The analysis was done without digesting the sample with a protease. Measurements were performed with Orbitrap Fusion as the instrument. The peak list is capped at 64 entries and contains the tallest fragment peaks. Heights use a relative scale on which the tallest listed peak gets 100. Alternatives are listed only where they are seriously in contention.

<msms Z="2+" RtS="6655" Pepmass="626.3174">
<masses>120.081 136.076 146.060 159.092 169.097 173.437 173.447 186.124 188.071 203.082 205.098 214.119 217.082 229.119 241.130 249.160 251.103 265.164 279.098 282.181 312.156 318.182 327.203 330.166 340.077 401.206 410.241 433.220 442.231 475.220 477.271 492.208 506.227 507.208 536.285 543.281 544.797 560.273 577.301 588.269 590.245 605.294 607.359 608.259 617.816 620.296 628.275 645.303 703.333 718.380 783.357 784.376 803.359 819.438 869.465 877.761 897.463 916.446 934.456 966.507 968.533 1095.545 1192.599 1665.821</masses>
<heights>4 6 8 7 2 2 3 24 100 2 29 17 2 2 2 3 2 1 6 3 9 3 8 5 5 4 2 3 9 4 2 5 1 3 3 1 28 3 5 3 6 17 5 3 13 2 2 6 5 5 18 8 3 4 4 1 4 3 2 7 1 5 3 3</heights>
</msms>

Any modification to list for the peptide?
No modification to report.

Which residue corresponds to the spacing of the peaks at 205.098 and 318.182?
Observed 113.084, residue mass 113.084, matched to leucine or isoleucine (L/I).

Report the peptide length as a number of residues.
Number of residues: 10.

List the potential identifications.
NVIDYIDTIW
Confidence: 0.99

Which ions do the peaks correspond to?
136.076 (imm(Y)), 159.092 (imm(W)), 186.124 (a2), 205.098 (y1), 214.119 (b2), 312.156 (int IDT-H2O), 318.182 (y2), 327.203 (b3), 330.166 (int IDT), 442.231 (b4), 507.208 (int DYID), 577.301 (a5), 588.269 (b5-NH3), 605.294 (b5), 718.380 (b6), 916.446 (b8-H2O), 934.456 (b8)
Probable co-eluting peptide: REFPDRLVGY/2 at m/z 626.33, with 433.220 (b3), 607.359 (y5), 645.303 (b5), 819.438 (y7), 966.507 (y8), 1095.545 (y9)